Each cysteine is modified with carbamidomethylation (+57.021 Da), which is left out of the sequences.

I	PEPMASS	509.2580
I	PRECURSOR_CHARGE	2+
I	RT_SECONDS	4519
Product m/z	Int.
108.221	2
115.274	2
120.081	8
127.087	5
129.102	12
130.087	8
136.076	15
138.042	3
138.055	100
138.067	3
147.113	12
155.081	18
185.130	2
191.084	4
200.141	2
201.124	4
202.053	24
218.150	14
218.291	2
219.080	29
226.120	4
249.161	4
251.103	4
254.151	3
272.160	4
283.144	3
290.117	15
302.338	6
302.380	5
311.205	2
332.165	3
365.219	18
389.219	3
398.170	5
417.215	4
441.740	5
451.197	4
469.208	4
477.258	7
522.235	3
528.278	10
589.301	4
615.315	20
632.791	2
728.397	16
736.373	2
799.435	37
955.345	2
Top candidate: AM[Oxidation]ALSYFAK
Estimated probability: 0.99
Mods: oxidation on M2
Elemental formula: C47H72N10O13S
Theoretical neutral mass: 1016.5001 Da
Intensity explained: 60%
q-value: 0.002
Protein: Non-selective voltage-gated ion channel 1 (POR1, P04840)
Protein positions: 166-174
Organism: Saccharomyces cerevisiae
Neutral mass: 1016.501 Da
Annotated peaks:
- 120.08: imm F
- 129.10: y1-H2O
- 130.09: y1-NH3
- 136.08: imm Y
- 147.11: y1
- 155.08: b2-CH4SO
- 185.13: int. AL
- 191.08: a2
- 200.14: y2-H2O
- 201.12: y2-NH3
- 218.15: y2
- 219.08: b2
- 226.12: b3-CH4SO
- 251.10: int. SY
- 254.15: int. ALS-H2O
- 272.16: int. ALS
- 290.12: b3
- 332.17: int. M[Oxidation]AL
- 365.22: y3
- 398.17: int. SYF
- 469.21: int. SYFA
- 477.26: prec-CH4SO(2+)
- 528.28: y4
- 589.30: b6-CH4SO
- 615.32: y5
- 728.40: y6
- 799.44: y7

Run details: The sample was obtained from Saccharomyces cerevisiae. Sample details: material: isolated mitochondria; extract: digitonin-solubilised protein complexes, blue native gel slice; fraction: gel slice 113. Proteins were proteolysed with trypsin. Acquired on Orbitrap Exploris 480.